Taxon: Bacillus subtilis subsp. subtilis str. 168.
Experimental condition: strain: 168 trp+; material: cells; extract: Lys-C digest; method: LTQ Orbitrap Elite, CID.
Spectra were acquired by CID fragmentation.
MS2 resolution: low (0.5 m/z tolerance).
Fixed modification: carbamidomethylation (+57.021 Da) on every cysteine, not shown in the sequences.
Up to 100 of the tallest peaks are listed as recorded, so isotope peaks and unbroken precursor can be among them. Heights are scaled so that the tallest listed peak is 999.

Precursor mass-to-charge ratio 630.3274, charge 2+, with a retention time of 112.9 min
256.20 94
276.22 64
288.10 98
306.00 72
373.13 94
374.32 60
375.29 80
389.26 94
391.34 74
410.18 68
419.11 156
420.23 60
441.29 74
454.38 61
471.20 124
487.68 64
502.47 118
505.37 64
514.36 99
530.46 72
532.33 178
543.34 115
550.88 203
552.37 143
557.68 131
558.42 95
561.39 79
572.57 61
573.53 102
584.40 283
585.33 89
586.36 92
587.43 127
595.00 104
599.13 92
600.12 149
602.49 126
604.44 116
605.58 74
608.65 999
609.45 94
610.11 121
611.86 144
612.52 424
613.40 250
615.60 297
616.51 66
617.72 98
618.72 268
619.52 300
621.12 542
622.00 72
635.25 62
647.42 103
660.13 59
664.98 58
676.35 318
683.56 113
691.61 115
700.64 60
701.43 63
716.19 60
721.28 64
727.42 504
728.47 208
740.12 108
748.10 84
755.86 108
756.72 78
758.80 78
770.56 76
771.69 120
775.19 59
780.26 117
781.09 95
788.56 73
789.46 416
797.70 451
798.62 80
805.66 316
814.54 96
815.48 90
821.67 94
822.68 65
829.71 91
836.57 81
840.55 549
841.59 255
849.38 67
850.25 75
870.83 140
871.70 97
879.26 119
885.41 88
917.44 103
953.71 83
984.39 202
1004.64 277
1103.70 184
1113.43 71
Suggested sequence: (carb)-IVSQIDDAVEK (prob. 0.85); or anything else (prob. 0.15)
Mods: carbamylation on the N-terminus
Error: -0.2 ppm
Backbone bonds with an ion: 10 of 10
Source protein: Succinate-semialdehyde dehydrogenase [NADP(+)] (gabD, P94428)
Location: 317-327
Species: Bacillus subtilis
Order not fixed by the main ion series: none
Marked peaks: 256.20 -> b2; 276.22 -> y2; 375.29 -> y3; 454.38 -> b4-17; 471.20 -> b4; 543.34 -> y5-18 or y10-18^2; 552.37 -> y10^2; 561.39 -> y5; 584.40 -> b5; 585.33 -> b5 iso1; 621.12 -> precursor-18^2; 676.35 -> y6; 789.46 -> y7; 814.54 -> b7; 885.41 -> b8; 917.44 -> y8; 984.39 -> b9; 1004.64 -> y9; 1103.70 -> y10; 1113.43 -> b10